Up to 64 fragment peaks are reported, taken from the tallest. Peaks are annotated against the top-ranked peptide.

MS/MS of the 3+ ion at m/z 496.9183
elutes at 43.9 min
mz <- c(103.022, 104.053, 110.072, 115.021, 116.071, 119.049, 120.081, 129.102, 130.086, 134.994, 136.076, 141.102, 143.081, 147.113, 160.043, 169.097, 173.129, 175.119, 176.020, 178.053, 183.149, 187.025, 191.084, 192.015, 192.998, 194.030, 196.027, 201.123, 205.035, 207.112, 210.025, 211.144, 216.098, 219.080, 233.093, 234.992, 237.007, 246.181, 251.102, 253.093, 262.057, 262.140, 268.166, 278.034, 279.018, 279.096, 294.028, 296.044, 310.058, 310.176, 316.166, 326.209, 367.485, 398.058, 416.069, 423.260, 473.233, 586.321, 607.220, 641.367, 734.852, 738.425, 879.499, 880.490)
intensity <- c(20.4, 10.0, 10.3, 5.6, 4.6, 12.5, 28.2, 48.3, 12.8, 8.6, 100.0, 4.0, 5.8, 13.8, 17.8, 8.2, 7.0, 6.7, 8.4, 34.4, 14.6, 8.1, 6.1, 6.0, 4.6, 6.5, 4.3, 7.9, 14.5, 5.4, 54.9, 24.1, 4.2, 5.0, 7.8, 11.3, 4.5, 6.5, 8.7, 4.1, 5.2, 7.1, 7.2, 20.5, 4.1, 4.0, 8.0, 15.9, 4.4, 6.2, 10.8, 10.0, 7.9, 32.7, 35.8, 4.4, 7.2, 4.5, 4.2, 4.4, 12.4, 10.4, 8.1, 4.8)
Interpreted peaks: 147.113 (y1 +K) | 246.181 (y2 +V) | 879.499 (y8) | 279.096 (b2 +YD) | 129.102 (y1-H2O) | 130.086 (y1-NH3) | 251.102 (a2) | 104.053 (imm(M)) | 120.081 (imm(F)) | 136.076 (imm(Y))
Possible identities:
- YDSMLGTFKAEVK: fairly high
Modified residues: none
Chemical formula: C67H105N15O21S
Theoretical neutral mass: 1487.7330 Da
Matched intensity: 29%
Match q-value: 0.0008
Precursor neutral mass: 1487.733 Da

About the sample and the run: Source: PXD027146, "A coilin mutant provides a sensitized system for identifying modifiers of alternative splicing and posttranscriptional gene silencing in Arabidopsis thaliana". Organism(s): Arabidopsis thaliana. Sample conditions: strain: Col-0; material: seedlings; time: 2 weeks old. Digestion enzyme: trypsin. Which instrument and fragmentation? Q Exactive and HCD.